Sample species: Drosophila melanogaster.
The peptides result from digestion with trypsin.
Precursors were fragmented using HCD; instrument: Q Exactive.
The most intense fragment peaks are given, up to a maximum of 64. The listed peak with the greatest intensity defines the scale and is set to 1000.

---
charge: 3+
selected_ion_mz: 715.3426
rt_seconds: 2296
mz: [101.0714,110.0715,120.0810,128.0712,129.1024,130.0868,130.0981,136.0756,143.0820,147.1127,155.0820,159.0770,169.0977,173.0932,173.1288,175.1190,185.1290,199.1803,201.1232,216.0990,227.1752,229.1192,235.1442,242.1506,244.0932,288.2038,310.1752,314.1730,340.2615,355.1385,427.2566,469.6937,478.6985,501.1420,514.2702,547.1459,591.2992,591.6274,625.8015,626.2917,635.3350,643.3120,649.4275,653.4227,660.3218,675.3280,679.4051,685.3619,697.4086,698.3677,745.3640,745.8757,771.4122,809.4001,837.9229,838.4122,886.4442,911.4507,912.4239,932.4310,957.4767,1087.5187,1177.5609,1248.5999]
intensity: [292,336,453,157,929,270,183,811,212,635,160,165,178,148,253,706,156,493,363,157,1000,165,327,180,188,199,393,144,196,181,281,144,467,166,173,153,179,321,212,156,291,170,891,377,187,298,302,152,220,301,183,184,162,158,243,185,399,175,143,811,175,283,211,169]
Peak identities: 175.1190 [y1 +R], 514.2702 [y4 +NQP], 643.3120 [y5 +E], 771.4122 [y6 +K], 886.4442 [y7 +D], 957.4767 [y8 +A], 1177.5609 [y10 +GY], 1248.5999 [y11 +A], 660.3218 [y12^2 +A], 745.3640 [y14^2 +GL], 809.4001 [y16^2 +GA], 837.9229 [y17^2 +G], 626.2917 [y5-NH3], 355.1385 [b6-H2O], 242.1506 [int AGL], 101.0714 [immonium Q], 136.0756 [immonium Y]
Top candidate: GSGGGGPGGAGLAAGYADKENQPR
How sure: secure
Modified residues: none | Mass error: +0.8 ppm | Matched intensity: 24% | From protein: Zinc finger protein swm (swm, Q9VIV2) | Observed mass: 2143.006 Da | Peptide ends: one end was not made by the enzyme | Order not fixed by the main ion series: G1-P7, G9-A10, G11-L12, G15-Y16, N21-P23